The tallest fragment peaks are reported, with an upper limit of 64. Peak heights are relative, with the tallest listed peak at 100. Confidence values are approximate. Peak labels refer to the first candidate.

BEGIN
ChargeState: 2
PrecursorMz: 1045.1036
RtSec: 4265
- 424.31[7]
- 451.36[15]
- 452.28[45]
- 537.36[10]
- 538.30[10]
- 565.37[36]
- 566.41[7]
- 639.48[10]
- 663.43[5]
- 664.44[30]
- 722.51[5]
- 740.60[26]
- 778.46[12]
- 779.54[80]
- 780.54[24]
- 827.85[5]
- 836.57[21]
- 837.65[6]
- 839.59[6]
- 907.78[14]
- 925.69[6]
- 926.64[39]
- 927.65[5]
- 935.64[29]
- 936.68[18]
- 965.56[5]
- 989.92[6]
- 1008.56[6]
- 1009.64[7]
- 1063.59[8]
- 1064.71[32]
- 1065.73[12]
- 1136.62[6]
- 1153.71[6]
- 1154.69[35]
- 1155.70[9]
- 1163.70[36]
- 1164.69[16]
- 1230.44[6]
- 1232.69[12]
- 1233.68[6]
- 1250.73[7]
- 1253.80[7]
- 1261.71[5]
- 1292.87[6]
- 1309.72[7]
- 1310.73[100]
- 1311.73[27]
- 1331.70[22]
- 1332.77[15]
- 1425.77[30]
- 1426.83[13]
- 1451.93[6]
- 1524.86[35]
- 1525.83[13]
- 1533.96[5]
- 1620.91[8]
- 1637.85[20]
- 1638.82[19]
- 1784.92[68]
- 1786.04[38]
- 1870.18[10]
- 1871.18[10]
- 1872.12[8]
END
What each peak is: a1 = 424.31 | y1 = 451.36 | b1 = 452.28 | a2 = 537.36 | b2 = 565.37 | b2 iso1 = 566.41 | y3 = 639.48 | b3 = 664.44 | y4-H2O = 722.51 | y4 = 740.60 | b4 = 779.54 | b4 iso1 = 780.54 | b5 = 836.57 | b5 iso1 = 837.65 | y5 = 839.59 | y6 = 926.64 | y6 iso1 = 927.65 | b6 = 935.64 | b6 iso1 = 936.68 | y7-NH3 = 1008.56 | b7 = 1064.71 | b7 iso1 = 1065.73 | y8-H2O = 1136.62 | y8 = 1154.69 | y8 iso1 = 1155.70 | b8 = 1163.70 | b8 iso1 = 1164.69 | b9-H2O = 1232.69 | b9-H2O iso1 = 1233.68 | b9 = 1250.73 | y9 = 1253.80 | y10-H2O = 1292.87 | y10 = 1310.73 | y10 iso1 = 1311.73 | b10-H2O = 1331.70 | b10-H2O iso1 = 1332.77 | y11 = 1425.77 | y11 iso1 = 1426.83 | y12 = 1524.86 | y12 iso1 = 1525.83 | b12-H2O = 1533.96 | b13-H2O or y13-NH3 = 1620.91 | y13 = 1637.85
Likeliest peptide: (itraq8)-FIVDGVEVSVTTSK(itraq8), very high, 99%
Molecular formula: C80[13C]14H157N21[15N]2O29; Theoretical neutral mass: 2088.1928 Da; Precursor mass error: -0.1 ppm; Bond coverage: 12 of 13; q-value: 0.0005; Order not fixed by the main ion series: T12-S13

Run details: The sample under study is from Rattus rattus. Sample details: material: INS-1E insulinoma cells; strain: INS-1E. Digestion protease: trypsin. Mass spectrometer LTQ Orbitrap Velos, fragmentation CID. The fragment scans are low resolution (about ±0.5 m/z).